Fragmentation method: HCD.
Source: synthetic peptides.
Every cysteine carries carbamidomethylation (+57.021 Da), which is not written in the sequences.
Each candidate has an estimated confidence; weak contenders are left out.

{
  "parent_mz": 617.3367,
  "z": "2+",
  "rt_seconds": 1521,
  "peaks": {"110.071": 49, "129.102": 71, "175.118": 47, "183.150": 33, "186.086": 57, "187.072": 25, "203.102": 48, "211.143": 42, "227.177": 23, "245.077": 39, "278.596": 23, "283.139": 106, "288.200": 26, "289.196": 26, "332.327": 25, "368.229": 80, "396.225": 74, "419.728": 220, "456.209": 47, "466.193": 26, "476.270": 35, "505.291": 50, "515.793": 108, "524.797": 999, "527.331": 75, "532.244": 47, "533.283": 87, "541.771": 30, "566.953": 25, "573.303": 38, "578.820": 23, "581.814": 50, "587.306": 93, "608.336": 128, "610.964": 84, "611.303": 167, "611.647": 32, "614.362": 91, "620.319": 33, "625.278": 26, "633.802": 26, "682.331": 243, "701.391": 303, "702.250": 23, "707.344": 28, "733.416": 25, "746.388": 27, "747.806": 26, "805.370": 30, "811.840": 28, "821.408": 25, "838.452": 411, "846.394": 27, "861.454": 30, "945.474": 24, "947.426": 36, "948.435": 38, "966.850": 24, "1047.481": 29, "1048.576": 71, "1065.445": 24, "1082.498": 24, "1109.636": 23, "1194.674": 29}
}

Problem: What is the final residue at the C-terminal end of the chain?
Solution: R (arginine).

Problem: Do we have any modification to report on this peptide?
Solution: No modifications to list.

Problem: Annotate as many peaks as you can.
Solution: immonium H = 110.071, y1 = 175.118, int PL-CO = 183.150, b2 = 186.086, int PL = 211.143, b3 = 283.139, y2 = 288.200, a4 = 368.229, b4 = 396.225, y8++ = 419.728, y9++ = 476.270, y10-H2O++ = 515.793, y10++ = 524.797, y5 = 527.331, b5 = 533.283, y11-NH3++ = 573.303, y11++ = 581.814, p-H2O++ = 608.336, y6 = 614.362, b6 = 620.319, y7 = 701.391, b7 = 707.344, y8 = 838.452, y10 = 1048.576

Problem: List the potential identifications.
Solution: ANPLHSSPAALR
Assignment confidence: 99%
Other possibilities: -

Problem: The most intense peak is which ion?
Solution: Peak m/z 524.797 -> y10++: the last 10 residues (PLHSSPAALR), charge 2+.

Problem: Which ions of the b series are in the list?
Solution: b2, b3, b4, b5, b6 and b7.

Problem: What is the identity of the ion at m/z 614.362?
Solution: For m/z 614.362, the assignment is y6: the last 6 residues (SPAALR), charge 1+.

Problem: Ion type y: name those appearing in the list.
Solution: y1, y2, y5, y6, y7, y8, y9, y10 and y11.